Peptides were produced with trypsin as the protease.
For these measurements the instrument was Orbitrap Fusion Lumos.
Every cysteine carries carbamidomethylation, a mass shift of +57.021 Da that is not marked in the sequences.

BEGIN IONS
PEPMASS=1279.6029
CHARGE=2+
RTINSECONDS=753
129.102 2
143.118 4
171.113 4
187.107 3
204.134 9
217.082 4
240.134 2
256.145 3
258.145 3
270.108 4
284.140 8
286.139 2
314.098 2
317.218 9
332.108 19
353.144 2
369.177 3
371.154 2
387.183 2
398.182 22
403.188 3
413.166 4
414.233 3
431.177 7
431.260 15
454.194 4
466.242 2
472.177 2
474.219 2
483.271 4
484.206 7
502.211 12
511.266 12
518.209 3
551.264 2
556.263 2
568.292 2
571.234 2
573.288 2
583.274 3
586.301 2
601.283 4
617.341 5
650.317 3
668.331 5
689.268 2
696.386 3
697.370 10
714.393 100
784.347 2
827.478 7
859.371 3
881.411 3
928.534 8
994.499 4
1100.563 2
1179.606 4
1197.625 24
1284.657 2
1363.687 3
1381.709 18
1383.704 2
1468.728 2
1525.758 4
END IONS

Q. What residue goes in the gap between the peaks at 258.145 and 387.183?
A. The distance between the peaks is 129.038, which fits the residue mass of glutamate (E), 129.043.

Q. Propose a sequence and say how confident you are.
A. {"AVSEDVSNGSSGSPSPGDTLPWNLGK": "99%"}

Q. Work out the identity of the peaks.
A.
714.393 → y(6)
1197.625 → y(11)
398.182 → internal-PWN
332.108 → internal-SED
1381.709 → y(13)
431.260 → y(4)
502.211 → b(5)
511.266 → internal-LPWN
697.370 → y(6)-NH3
204.134 → y(2)
317.218 → y(3)
284.140 → internal-PW
928.534 → y(8)
431.177 → internal-VSED
827.478 → y(7)
484.206 → b(5)-H2O
617.341 → y(5)
143.118 → a(2)
1179.606 → y(11)-H2O
217.082 → internal-SE
270.108 → internal-PGD
171.113 → b(2)
454.194 → internal-PSPGD
601.283 → b(6)
1525.758 → y(15)
258.145 → b(3)
414.233 → y(4)-NH3
187.107 → y(2)-NH3
859.371 → b(9)
583.274 → b(6)-H2O
369.177 → b(4)-H2O
256.145 → internal-PW-CO
1363.687 → y(13)-H2O
573.288 → a(6)
1284.657 → y(12)
240.134 → b(3)-H2O
784.347 → b(8)-H2O
1468.728 → y(14)
1100.563 → y(10)
387.183 → b(4)
314.098 → internal-SED-H2O
474.219 → a(5)
129.102 → y(1)-H2O
371.154 → internal-PGDT

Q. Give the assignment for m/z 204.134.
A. Assignment for m/z 204.134: y(2), i.e. the last 2 residues (GK), charge 1+.